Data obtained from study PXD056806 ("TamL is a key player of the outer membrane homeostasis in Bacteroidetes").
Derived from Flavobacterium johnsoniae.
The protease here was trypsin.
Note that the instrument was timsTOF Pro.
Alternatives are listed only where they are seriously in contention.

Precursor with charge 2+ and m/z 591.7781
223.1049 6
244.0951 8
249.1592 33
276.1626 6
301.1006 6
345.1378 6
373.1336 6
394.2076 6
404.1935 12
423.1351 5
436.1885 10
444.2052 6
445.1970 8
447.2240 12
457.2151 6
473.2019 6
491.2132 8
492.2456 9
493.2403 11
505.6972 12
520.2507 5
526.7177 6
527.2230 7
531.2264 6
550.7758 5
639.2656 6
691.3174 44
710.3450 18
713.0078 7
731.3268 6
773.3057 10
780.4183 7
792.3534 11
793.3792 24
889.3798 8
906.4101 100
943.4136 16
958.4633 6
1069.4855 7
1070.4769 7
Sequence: LYNTTWNDR
Conf.: firm, 99%
Chemical formula: C52H75N15O17 | Calculated monoisotopic mass: 1181.5465 Da | Precursor mass error: -4.1 ppm | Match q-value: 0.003 | Measured neutral mass: 1181.542 Da | Cleavage: one end was not made by the enzyme | Stretches of unproven order: T5-W6, N7-R9
Interpreted peaks: 249.1592 a2 | 404.1935 y3 | 445.1970 y7-NH3++ | 492.2456 b4 | 526.7177 y8-NH3++ | 527.2230 y8-NH3++ iso1 | 691.3174 y5 | 792.3534 y6 | 889.3798 y7-NH3 | 906.4101 y7 | 1069.4855 y8